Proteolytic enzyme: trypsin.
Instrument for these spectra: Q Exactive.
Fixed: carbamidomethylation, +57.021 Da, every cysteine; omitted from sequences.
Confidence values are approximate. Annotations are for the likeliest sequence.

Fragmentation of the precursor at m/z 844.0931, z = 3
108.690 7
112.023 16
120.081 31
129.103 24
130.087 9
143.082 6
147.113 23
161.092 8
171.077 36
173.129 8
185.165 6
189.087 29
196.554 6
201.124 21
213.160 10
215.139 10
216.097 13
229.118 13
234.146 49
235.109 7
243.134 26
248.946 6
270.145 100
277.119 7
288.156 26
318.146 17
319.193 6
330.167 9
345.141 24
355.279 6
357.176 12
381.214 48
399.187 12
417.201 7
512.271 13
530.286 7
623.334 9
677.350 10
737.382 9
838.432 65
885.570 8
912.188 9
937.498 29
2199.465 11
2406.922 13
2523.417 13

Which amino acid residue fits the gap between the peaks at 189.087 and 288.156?
The spacing comes out at 99.069. That corresponds to valine (V), residue mass 99.068.

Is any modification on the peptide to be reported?
No modifications to list.

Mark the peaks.
| m/z | ion |
|---|---|
| 147.113 | y1 +K |
| 234.146 | y2 +S |
| 381.214 | y3 +F |
| 623.334 | y5 +EI |
| 737.382 | y6 +N |
| 838.432 | y7 +T |
| 937.498 | y8 +V |
| 189.087 | b2 +ST |
| 288.156 | b3 +V |
| 530.286 | b5 +LE |
| 677.350 | b6 +F |
| 129.103 | y1-H2O |
| 130.087 | y1-NH3 |
| 171.077 | b2-H2O |
| 270.145 | b3-H2O |
| 512.271 | b5-H2O |
| 161.092 | a2 |
| 173.129 | int. TV-CO |
| 185.165 | int. VL-CO |
| 201.124 | int. TV |
| 213.160 | int. VL |
| 215.139 | int. TI |
| 216.097 | int. NT |
| 229.118 | int. ID |
| 235.109 | int. FS |
| 243.134 | int. LE |
| 277.119 | int. EF |
| 330.167 | int. TID |
| 345.141 | int. TNE |
| 357.176 | int. NEI |
| 417.201 | int. STID |
| 120.081 | immonium F |

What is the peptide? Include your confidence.
1. STVLEFSTIDLDGNTVTNEIFSK - probable, 95%